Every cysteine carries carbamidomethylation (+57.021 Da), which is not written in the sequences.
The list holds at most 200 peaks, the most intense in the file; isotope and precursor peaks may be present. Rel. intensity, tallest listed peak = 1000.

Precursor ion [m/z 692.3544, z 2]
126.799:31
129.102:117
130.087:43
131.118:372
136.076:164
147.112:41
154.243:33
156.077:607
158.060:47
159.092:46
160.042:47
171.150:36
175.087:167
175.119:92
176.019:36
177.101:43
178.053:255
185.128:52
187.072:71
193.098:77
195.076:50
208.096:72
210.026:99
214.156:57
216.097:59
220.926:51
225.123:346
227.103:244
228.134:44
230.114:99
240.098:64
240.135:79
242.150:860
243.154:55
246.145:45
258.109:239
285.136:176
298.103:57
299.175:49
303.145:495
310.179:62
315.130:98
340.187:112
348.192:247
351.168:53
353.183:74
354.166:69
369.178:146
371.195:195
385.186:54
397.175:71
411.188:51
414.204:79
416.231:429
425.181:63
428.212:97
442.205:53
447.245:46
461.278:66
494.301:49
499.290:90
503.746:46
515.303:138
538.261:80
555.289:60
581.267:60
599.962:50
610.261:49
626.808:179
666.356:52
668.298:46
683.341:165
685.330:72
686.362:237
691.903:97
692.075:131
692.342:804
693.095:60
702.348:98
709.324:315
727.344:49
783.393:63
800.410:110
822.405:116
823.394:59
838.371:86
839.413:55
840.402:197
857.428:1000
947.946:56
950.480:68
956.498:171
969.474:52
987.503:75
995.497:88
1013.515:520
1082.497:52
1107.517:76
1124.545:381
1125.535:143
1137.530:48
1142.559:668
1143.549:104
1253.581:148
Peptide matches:
1. IQEGVGNGNVLFH: 0.99
Monoisotopic mass: 1382.6943 Da
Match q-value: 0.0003
Protein match: Suppressor of SWI4 1 homolog (Ppan, Q91YU8)
Position in protein: 286-298
Termini: one end was not made by the enzyme
Interpreted peaks: 156.077 -> y1 | 187.072 -> int EG | 214.156 -> a2 | 225.123 -> b2-NH3 | 230.114 -> int QE-CO | 240.098 -> int QE-H2O | 242.150 -> b2 | 243.154 -> b2 isotope | 258.109 -> int QE | 285.136 -> y2-H2O | 303.145 -> y2 | 315.130 -> int QEG | 353.183 -> b3-H2O | 354.166 -> b3-NH3 | 371.195 -> b3 | 385.186 -> int NGNV | 411.188 -> b4-NH3 | 416.231 -> y3 | 428.212 -> b4 | 515.303 -> y4 | 626.808 -> y12-H2O^2+ | 683.341 -> p-H2O^2+ | 686.362 -> y6 | 800.410 -> y7 | 840.402 -> y8-NH3 | 857.428 -> y8 | 950.480 -> b10-H2O | 956.498 -> y9 | 1013.515 -> y10 | 1124.545 -> y11-H2O | 1142.559 -> y11 | 1253.581 -> y12-NH3

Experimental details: Organism of origin: Mus musculus. Mouse spermatogonial stem cells were differentiated in vitro for 48 h by co-culture with testicular somatic cells, and lysates were used for pull-down with biotinylated histone H3 peptides. Unmodified H3, H3K9me2 and H3S10ph peptide baits (three replicates each) were compared to identify modification-specific binding proteins. The digestion used trypsin. Spectra were acquired on Orbitrap Fusion Lumos. The peak lists were processed by MaxQuant, which moves fragments of known charge to their 1+ m/z.